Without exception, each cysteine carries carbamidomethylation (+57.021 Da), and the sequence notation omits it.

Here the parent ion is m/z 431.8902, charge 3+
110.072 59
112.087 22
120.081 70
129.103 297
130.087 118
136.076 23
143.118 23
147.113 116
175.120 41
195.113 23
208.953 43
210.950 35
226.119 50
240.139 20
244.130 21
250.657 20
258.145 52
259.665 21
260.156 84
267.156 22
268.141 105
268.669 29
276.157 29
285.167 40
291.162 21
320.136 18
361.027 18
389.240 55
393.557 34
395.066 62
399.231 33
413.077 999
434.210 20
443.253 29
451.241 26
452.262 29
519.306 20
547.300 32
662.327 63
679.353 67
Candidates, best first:
* QRPS[Phospho]LDKLEK [99%]
Formula: C52H93N16O20P
Precursor mass error: -0.2 ppm
Intensity explained: 35%
Bond coverage: 4 of 9
Source protein: SH3 domain-containing protein (NCU00006, U9W339)
Residues: 402-411
Precursor neutral mass: 1292.649 Da
Order not shown by the fragments: Q1-R2, P3-K7
Assigned peaks: 129.103 -> y1-H2O, 130.087 -> y1-NH3, 147.113 -> y1, 268.141 -> b2-NH3, 679.353 -> b6-H3PO4, 389.240 -> y3, 258.145 -> y2-H2O, 285.167 -> b2, 399.231 -> prec-H3PO4+++, 276.157 -> y2, 451.241 -> b4-H3PO4, 112.087 -> immonium R-NH3, 267.156 -> b2-H2O, 250.657 -> y4-NH3++

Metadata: Organism(s): Neurospora crassa. Conditions of this sample: strain: FGSC 2489; genotype: wild type; medium: Vogel's salts, pre-grown on 2% sucrose; treatment: cellobiose; dose: 0.5%; time: 2 minute; extract: IMAC phosphopeptide enrichment. Proteins were proteolysed with trypsin. Acquisition was done on Q Exactive.